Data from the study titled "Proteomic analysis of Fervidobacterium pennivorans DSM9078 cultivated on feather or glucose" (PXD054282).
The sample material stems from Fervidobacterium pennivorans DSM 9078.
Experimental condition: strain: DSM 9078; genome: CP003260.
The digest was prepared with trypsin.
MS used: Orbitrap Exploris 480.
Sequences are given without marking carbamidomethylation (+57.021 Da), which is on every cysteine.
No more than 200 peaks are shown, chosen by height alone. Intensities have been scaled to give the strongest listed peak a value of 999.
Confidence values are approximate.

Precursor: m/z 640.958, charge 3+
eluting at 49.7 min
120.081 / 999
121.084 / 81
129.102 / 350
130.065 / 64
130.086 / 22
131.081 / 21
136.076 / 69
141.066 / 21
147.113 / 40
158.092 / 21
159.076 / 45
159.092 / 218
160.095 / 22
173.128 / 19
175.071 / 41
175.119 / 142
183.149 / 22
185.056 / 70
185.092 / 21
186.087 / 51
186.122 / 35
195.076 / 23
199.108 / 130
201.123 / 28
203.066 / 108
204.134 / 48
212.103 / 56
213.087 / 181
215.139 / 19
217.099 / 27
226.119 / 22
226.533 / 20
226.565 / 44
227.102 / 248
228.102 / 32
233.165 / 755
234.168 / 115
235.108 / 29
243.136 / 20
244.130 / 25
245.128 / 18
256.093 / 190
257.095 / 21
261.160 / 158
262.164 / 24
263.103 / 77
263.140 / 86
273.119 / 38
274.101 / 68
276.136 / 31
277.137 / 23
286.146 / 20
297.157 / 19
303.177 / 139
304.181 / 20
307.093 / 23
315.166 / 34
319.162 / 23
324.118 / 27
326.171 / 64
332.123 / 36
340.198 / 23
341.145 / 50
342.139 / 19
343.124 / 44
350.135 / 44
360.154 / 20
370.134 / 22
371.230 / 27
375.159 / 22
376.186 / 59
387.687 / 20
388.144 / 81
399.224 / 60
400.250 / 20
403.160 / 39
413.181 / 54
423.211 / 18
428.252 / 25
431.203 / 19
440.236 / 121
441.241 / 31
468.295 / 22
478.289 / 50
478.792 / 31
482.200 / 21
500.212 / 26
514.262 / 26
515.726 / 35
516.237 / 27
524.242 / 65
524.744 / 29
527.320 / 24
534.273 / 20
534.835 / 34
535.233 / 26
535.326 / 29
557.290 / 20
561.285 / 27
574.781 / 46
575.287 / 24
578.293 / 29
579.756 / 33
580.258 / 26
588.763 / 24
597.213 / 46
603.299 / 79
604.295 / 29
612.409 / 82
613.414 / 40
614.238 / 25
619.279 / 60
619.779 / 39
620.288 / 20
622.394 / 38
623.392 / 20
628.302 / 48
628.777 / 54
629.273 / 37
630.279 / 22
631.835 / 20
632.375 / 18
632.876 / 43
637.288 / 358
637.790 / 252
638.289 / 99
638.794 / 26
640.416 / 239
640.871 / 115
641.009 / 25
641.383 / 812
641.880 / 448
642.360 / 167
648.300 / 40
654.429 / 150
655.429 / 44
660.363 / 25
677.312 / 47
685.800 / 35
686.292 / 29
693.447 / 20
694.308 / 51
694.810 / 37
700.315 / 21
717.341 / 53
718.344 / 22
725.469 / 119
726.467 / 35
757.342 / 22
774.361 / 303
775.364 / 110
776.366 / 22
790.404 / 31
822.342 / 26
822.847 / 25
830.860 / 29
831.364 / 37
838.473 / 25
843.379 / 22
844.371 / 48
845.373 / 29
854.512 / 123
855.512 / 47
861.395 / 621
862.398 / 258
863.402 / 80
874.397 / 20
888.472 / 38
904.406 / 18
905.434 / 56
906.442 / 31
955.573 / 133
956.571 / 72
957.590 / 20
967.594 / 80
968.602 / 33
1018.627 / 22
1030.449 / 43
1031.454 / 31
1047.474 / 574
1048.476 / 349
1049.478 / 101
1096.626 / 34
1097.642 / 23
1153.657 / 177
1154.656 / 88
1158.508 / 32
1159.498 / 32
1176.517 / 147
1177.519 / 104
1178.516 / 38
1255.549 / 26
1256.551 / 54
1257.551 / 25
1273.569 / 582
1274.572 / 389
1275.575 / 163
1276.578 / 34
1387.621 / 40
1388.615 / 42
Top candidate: LFDSANPEWSGNYHQR, high, 99%
Mods: none; Elemental formula: C85H117N25O27; Calculated monoisotopic mass: 1919.8551 Da; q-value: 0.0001; From protein: CotH protein (Ferpe_1819, H9UEC7); Position in protein: 155-170; Observed mass: 1919.852 Da; Order not fixed by the main ion series: L1-F2, S4-A5
Peaks accounted for: 175.12 y1, 303.18 y2, 440.24 y3, 603.30 y4, 717.34 y5, 774.36 y6, 387.69 y6++, 861.40 y7, 431.20 y7++, 1047.47 y8, 524.24 y8++, 1176.52 y9, 588.76 y9++, 1273.57 y10, 637.29 y10++, 1387.62 y11, 694.31 y11++, 830.86 y14++, 261.16 b2, 376.19 b3, 648.30 b6, 874.40 b8, 158.09 y1-NH3, 423.21 y3-NH3, 700.32 y5-NH3, 757.34 y6-NH3, 843.38 y7-H2O, 844.37 y7-NH3, 1030.45 y8-NH3, 515.73 y8-NH3++, 1158.51 y9-H2O, 1159.50 y9-NH3, 579.76 y9-H2O++, 1255.55 y10-H2O, 1256.55 y10-NH3, 628.78 y10-NH3++, 685.80 y11-NH3++, 822.34 y14-NH3++, 233.17 a2, 131.08 int(SA-CO), 141.07 int(SA-H2O), 159.08 int(SA), 175.07 int(DS-CO), 185.06 int(DS-H2O), 186.09 int(AN), 199.11 int(PE-CO), 203.07 int(DS), 212.10 int(NP), 227.10 int(PE), 235.11 int(FD-CO), 256.09 int(DSA-H2O), 263.10 int(FD), 273.12 int(SAN), 274.10 int(DSA), 332.12 int(FDS-H2O), 341.15 int(NPE), 350.14 int(FDS), 388.14 int(DSAN), 403.16 int(EWS), 413.18 int(PEW), 500.21 int(PEWS), 120.08 F immonium, 136.08 Y immonium, 159.09 W immonium, 121.08 F immonium 13C, 160.10 W immonium 13C, 234.17 a2 13C, 257.10 int(DSA-H2O) 13C, 262.16 b2 13C, 304.18 y2 13C, 441.24 y3 13C, 524.74 y8++ 13C, 580.26 y9-H2O++ 13C, 629.27 y10-NH3++ 13C, 637.79 y10++ 13C, 638.29 y10++ 13C2, 638.79 y10++ 13C3, 694.81 y11++ 13C, 718.34 y5 13C, 775.36 y6 13C, 776.37 y6 13C2, 822.85 y14-NH3++ 13C, 831.36 y14++ 13C, 845.37 y7-NH3 13C, 862.40 y7 13C, 863.40 y7 13C2, 1031.45 y8-NH3 13C, 1048.48 y8 13C, 1049.48 y8 13C2, 1177.52 y9 13C, 1178.52 y9 13C2, 1257.55 y10-NH3 13C, 1274.57 y10 13C, 1275.58 y10 13C2, 1276.58 y10 13C3, 1388.62 y11 13C